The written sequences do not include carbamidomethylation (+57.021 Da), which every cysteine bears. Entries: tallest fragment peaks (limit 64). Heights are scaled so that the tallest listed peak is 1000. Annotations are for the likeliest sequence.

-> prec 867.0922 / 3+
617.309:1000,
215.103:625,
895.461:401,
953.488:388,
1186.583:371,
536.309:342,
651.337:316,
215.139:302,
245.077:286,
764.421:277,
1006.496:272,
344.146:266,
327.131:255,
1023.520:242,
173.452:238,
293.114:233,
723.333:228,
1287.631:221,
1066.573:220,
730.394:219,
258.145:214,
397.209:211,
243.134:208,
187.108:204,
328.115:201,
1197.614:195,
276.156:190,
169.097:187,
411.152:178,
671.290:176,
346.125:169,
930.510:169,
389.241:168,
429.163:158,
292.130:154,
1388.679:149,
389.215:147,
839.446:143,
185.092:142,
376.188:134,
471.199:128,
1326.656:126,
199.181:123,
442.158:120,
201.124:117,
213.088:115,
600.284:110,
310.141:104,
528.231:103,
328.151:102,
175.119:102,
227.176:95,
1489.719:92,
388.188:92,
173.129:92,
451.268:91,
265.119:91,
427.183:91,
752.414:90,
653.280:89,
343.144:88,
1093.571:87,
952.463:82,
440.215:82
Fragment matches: 617.309: y5 | 215.103: b2 | 344.146: b3 | 327.131: DPN internal | 730.394: y6 | 258.145: y2-NH3 | 397.209: PALD internal | 187.108: a2 | 671.290: b6 | 930.510: y8 | 389.215: y3 | 442.158: DPND internal | 600.284: y5-NH3 | 310.141: EPT-H2O internal | 328.151: EPT internal | 653.280: b6-H2O | 343.144: PMN internal | 1093.571: y9 | 952.463: b9 | 440.215: LDPN internal
Candidate: VDEPTEPALDPNDLYSIIPMNQK
Conf.: 90%
Alternatives: nothing close
Elemental formula: C114H179N27O40S
Theoretical neutral mass: 2598.2523 Da
Precursor error: +0.9 ppm
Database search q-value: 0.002
Source protein: Glutaconyl-CoA decarboxylase subunit alpha (gcdA, D5RC23)
Residues: 294-316
Species: Fusobacterium nucleatum
Order not fixed by the main ion series: V1-D2, P4-E6, P7-L9, D10-L14, S16-I17, P19-M20, N21-K23

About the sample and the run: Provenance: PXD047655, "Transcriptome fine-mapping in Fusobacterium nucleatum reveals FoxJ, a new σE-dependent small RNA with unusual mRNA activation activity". This sample is of Fusobacterium nucleatum subsp. nucleatum ATCC 23726 origin. Sample details: strain: ATCC 23726; material: cells; genome: NZ_CP028109.1. enzyme=trypsin. The instrument in this experiment was Orbitrap Fusion; ions were fragmented by HCD.